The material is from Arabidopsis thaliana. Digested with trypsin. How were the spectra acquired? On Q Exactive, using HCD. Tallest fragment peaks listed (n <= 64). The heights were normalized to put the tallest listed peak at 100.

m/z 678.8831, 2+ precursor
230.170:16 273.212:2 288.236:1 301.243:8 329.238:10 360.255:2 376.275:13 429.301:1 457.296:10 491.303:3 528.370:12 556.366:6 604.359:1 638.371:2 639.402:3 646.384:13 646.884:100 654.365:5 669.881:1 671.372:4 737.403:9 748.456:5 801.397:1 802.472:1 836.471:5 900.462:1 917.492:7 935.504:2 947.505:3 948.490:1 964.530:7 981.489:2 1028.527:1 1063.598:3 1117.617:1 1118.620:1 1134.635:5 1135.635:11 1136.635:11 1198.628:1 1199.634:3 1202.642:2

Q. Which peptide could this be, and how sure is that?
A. [TMT6plex]-VQVM[Oxidation]YDK[TMT6plex]
Conf.: 0.99

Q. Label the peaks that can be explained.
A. cleaved tag = 230.17 | a1 = 301.24 | b1 = 329.24 | y1 = 376.28 | a2 = 429.30 | b2 = 457.30 | y2 = 491.30 | a3 = 528.37 | b3 = 556.37 | b4-CH4SO = 639.40 | p-CH4SO²⁺ = 646.88 | y3 = 654.37 | p-H2O²⁺ = 669.88 | y4-CH4SO = 737.40 | y4 = 801.40 | y5-CH4SO = 836.47 | y5 = 900.46 | b6-CH4SO = 917.49 | y6-CH4SO = 964.53 | b6 = 981.49 | y6 = 1028.53

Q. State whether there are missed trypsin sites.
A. No.